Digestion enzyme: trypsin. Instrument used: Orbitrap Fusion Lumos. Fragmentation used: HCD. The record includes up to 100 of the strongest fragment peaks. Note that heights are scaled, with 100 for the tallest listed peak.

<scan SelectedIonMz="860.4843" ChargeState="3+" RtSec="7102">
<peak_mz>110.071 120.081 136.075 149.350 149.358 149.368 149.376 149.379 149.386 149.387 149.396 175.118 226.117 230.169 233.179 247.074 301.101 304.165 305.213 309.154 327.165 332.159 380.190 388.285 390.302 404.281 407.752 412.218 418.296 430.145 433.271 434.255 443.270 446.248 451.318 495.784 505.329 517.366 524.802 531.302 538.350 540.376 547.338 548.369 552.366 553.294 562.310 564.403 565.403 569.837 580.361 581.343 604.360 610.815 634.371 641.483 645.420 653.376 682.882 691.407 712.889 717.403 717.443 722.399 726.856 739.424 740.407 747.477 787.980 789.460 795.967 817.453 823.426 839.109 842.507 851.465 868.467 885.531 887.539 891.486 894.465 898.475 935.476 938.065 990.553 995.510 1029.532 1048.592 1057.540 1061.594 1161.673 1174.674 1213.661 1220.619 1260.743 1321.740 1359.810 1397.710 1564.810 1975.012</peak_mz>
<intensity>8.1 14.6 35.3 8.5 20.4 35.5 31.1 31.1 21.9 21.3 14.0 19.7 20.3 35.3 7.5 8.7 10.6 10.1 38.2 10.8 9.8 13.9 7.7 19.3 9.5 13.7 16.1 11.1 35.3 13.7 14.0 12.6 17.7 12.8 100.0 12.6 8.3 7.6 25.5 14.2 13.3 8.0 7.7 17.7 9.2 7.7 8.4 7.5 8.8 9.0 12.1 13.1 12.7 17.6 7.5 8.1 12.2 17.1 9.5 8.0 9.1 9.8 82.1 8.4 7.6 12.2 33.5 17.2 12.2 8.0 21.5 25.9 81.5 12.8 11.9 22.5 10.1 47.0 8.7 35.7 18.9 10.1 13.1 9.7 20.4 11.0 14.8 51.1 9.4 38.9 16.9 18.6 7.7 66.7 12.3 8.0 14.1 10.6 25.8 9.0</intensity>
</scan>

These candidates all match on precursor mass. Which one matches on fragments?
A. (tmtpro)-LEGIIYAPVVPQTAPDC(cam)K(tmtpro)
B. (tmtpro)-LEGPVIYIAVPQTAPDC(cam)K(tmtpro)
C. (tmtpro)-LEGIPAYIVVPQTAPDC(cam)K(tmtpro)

(C)
Matches among the b and y ions: 14 for A, 12 for B and 16 for C.

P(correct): 0.99
Ions assigned:
451.318  y1+
717.443  b4+
823.426  y4+
1220.619  y8+
1048.592  b7+
885.531  b6+
305.213  whole tag
418.296  b1+
136.075  imm. Y
894.465  y5+
610.815  y8++
1161.673  b8+
1359.810  b10+
332.159  int(PAY)
604.360  b3+
1260.743  b9+
412.218  y4++
995.510  y6+
309.154  int(PQT-H2O)
327.165  int(PQT)
390.302  a1+
547.338  b2+